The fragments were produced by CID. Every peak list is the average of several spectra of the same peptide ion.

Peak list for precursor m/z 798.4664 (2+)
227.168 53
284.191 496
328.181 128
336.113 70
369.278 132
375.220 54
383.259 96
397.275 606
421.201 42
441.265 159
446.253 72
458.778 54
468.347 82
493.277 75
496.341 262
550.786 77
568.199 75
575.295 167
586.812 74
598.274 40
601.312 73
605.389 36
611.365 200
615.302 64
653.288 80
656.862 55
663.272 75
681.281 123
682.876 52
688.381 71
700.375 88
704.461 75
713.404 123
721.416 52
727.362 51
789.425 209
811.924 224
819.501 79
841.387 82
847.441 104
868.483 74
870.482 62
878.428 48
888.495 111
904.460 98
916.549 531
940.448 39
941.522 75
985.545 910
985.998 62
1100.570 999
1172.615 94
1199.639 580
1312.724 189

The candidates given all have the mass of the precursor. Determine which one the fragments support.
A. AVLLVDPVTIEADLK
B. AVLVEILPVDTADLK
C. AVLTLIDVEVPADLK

A, peptide AVLLVDPVTIEADLK.

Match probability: 99%
Fragment assignments:
375.22: y3
446.25: y4
575.30: y5
688.38: y6
789.43: y7
888.50: y8
985.55: y9
493.28: y9(2+)
1100.57: y10
550.79: y10(2+)
1199.64: y11
1312.72: y12
656.86: y12(2+)
713.40: y13(2+)
284.19: b3
397.28: b4
496.34: b5
611.37: b6
870.48: y8-H2O
369.28: a4
468.35: a5
227.17: int LL
328.18: int LVD
441.27: int LLVD